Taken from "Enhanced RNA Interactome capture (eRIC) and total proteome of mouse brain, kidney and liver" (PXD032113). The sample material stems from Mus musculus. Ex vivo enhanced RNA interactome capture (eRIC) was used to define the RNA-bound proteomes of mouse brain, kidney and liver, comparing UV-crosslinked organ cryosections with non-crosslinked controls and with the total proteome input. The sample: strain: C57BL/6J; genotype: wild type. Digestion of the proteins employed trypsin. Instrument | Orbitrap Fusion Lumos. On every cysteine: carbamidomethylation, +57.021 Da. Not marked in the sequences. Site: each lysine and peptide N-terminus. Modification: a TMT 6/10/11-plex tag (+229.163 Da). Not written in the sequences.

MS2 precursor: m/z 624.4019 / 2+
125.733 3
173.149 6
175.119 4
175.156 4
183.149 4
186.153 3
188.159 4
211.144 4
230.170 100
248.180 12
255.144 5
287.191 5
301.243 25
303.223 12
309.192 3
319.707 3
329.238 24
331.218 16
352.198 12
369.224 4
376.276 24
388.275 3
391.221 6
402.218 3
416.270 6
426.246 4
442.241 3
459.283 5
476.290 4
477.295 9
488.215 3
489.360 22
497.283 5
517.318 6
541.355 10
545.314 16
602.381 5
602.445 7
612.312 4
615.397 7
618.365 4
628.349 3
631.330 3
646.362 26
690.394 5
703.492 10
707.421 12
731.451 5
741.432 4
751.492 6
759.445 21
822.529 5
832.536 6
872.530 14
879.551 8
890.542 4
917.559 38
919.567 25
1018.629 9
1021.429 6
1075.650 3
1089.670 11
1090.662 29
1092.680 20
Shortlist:
- VSETLLK (0.65)
- VSELTLK (0.10)
Annotated peaks for the leading candidate:
intact tag 230.170
a1 301.243
b1 329.238
y1 376.276
a2 388.275
b2 416.270
y2 489.360
a3 517.318
b3 545.314
y3 602.445
precursor-H2O^2 615.397
a4 618.365
b4-H2O 628.349
b4 646.362
y4 703.492
a5 731.451
b5-H2O 741.432
b5 759.445
y5 832.536
b6 872.530
y6 919.567